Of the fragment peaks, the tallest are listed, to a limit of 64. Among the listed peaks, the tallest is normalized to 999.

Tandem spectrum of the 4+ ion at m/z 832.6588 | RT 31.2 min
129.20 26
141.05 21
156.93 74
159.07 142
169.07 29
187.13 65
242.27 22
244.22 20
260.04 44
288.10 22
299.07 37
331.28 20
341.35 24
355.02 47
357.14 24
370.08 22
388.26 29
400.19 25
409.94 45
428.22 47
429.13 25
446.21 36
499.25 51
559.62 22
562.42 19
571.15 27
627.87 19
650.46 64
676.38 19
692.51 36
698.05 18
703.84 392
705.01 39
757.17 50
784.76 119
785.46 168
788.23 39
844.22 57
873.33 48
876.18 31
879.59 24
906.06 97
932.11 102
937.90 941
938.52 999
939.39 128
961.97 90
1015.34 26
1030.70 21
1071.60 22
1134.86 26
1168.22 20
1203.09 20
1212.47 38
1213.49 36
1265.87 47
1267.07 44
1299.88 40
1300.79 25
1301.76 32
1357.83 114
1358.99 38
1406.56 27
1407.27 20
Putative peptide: SVTSAAPPSPATTHQHSLEEPSNGIRESAPSGK
ID confidence: probable, 90%
Modified residues: none; Monoisotopic mass: 3326.6127 Da; Precursor error: -2.0 ppm; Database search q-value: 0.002; Protein: A-kinase anchor protein 5 (Akap5, D3YVF0); Residues: 254-286; Organism: Mus musculus
Ions assigned: 129.20 y1-18, 159.07 a2, 169.07 b2-18, 288.10 b3, 357.14 b4-18, 388.26 y4, 428.22 b5-18, 446.21 b5, 499.25 b6-18, 650.46 y13(2+), 703.84 b21-17(3+) or b21-18(3+), 879.59 y17(2+), 932.11 y27-18(3+), 937.90 y27(3+), 961.97 y28(3+), 1265.87 y24(2+), 1357.83 y26(2+)

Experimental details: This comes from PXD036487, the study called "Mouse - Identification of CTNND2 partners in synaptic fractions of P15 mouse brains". organism=Mus musculus. The sample: strain: Swiss; material: brain synaptic membrane fraction; time: postnatal day 15. Digest: trypsin. Mass spectrometer: Orbitrap Fusion. Fragmentation method: HCD. Fragments were measured at unit resolution, so match them within 0.5 m/z.